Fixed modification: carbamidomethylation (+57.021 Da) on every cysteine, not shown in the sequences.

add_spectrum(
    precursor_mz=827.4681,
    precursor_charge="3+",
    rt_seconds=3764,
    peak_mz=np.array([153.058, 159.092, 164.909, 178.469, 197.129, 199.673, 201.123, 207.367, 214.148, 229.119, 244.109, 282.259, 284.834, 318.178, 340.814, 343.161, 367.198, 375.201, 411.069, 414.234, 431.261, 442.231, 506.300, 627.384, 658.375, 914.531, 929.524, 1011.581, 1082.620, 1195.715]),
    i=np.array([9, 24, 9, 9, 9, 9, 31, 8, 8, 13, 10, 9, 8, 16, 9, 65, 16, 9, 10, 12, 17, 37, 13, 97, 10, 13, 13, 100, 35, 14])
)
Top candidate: DLNVIGFGLIGWLAPSSIPVINGK (strong, 90%)
Theoretical neutral mass: 2479.3839 Da; Precursor error: -0.6 ppm; Matched intensity: 82%; Bonds covered: 11 of 23; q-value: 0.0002; Residues whose order the peaks leave open: D1-L2, I5-L9, I10-W12, S16-I18, P19-V20, N22-K24
Peak identities: [(318.178, "y3 +NGK"), (431.261, "y4 +I"), (627.384, "y6 +PV"), (914.531, "y9 +SSI"), (1011.581, "y10 +P"), (506.300, "y10++"), (1082.620, "y11 +A"), (1195.715, "y12 +L"), (229.119, "b2 +DL"), (343.161, "b3 +N"), (442.231, "b4 +V"), (929.524, "b9"), (414.234, "y4-NH3"), (201.123, "a2"), (197.129, "int. PV"), (244.109, "int. GW"), (375.201, "int. IGFG"), (159.092, "W immonium")]

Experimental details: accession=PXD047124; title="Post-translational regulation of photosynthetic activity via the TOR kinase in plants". organism=Nicotiana benthamiana. Sample conditions: material: leaf; treatment: biotin labelling; extract: streptavidin enrichment of biotinylated proteins. Proteins were cut into peptides with trypsin. Fragmentation: HCD; instrument: Q Exactive.